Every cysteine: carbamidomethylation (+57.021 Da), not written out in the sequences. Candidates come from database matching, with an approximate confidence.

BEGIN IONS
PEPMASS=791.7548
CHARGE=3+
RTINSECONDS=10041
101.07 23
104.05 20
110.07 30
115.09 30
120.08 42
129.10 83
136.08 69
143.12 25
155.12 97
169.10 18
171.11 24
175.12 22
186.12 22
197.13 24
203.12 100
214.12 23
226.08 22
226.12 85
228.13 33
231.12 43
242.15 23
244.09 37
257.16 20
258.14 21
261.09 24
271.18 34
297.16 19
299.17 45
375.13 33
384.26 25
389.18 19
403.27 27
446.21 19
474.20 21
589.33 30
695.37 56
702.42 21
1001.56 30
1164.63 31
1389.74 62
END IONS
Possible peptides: {"VMENVGLGALPQYGELLADKQK": "90%"}
Formula: C105H173N27O33S
Intensity explained: 58%
Taxon: Homo sapiens
Precursor neutral mass: 2372.243 Da
Peaks accounted for:
mz,ion
403.27,y3
589.33,y5
702.42,y6
1001.56,y9
1164.63,y10
1389.74,y12
695.37,y12++
231.12,b2
474.20,b4
129.10,y1-H2O
257.16,y2-H2O
258.14,y2-NH3
203.12,a2
446.21,a4
228.13,int GLG
242.15,int LGA
299.17,int GLGA
375.13,int MEN
389.18,int PQY
101.07,Q immonium
104.05,M immonium
136.08,Y immonium

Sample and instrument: Sampled organism(s): Homo sapiens. Conditions of this sample: material: peripheral blood mononuclear cells; treatment: inflammatory stimulation; extract: nuclear proteins; method: Q Exactive LC-MS/MS. Digested with trypsin. The fragmentation method was HCD.